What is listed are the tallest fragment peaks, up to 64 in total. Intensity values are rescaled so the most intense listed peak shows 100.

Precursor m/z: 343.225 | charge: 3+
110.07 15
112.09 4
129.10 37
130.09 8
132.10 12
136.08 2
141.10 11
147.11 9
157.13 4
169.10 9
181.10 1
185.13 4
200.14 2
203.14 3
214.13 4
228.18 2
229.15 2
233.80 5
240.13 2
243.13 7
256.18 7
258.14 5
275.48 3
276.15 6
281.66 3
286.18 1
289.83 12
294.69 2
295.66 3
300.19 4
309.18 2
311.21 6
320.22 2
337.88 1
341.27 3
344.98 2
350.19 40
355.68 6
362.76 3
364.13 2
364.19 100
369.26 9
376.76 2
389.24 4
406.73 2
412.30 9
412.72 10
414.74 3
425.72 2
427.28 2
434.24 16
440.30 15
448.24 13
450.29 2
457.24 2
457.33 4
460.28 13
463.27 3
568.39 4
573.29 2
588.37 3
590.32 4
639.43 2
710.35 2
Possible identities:
* RVIAKALEK (confidence 0.99)
Modifications: none | Chemical formula: C46H86N14O12 | Bonds covered: 7 of 8 | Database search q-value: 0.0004 | Measured neutral mass: 1026.653 Da | Order not fixed by the main ion series: R1-V2
Fragment assignments: 112.09 R-NH3 immonium, 129.10 y1-H2O, 130.09 y1-NH3, 147.11 y1, 228.18 a2, 256.18 b2, 258.14 y2-H2O, 276.15 y2, 286.18 y5-NH3 2+, 294.69 y5 2+, 311.21 b6-H2O 2+, 320.22 b6 2+, 341.27 a3, 369.26 b3, 376.76 b7 2+, 389.24 y3, 412.30 a4, 440.30 b4, 460.28 y4, 568.39 b5, 588.37 y5, 639.43 b6

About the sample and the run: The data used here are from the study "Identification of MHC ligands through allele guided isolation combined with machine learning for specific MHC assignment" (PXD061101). The sample was prepared from Homo sapiens. The sample: strain: LP-1; material: cell line MHC class I immunopeptides; extract: 50% acetonitrile C18 elution. Measurement was carried out with no protease digestion. Tandem mass spectra were obtained on Q Exactive by means of HCD fragmentation.